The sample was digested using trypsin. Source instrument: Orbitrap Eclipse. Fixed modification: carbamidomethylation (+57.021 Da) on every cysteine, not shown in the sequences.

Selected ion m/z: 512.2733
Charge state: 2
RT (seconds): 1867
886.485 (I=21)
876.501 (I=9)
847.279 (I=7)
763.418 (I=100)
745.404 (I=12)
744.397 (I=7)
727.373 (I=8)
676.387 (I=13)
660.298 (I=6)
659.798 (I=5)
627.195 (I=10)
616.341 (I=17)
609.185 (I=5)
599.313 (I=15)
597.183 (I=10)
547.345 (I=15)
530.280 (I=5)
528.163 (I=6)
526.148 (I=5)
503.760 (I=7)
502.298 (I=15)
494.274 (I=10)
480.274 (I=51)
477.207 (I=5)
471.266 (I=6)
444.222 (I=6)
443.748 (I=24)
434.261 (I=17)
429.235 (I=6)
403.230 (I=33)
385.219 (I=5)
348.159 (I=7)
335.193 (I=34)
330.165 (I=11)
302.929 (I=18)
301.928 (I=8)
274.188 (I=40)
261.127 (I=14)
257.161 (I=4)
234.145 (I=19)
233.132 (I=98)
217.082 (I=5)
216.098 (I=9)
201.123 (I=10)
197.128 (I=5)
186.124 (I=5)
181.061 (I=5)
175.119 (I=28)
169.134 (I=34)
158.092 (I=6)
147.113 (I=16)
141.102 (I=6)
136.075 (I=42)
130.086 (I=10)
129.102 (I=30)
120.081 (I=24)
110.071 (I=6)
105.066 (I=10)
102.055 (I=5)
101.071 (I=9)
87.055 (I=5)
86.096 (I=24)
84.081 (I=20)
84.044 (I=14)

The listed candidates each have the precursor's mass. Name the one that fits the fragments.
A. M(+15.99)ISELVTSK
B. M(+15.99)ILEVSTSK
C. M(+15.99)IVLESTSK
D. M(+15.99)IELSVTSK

A.

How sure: 99%
Peak labels:
147.11	y1
234.15	y2
335.19	y3
434.26	y4
547.35	y5
676.39	y6
763.42	y7
876.50	y8
261.13	b2
348.16	b3
129.10	y1-H2O
130.09	y1-NH3
745.40	y7-H2O
197.13	b2-CH4SO
233.13	a2
480.27	prec-CH4SO(2+)
503.76	prec-NH3(2+)
330.17	ISE internal
429.24	SELV internal
84.04	E-H2O immonium
84.08	K-NH3 immonium
86.10	L/I immonium
102.06	E immonium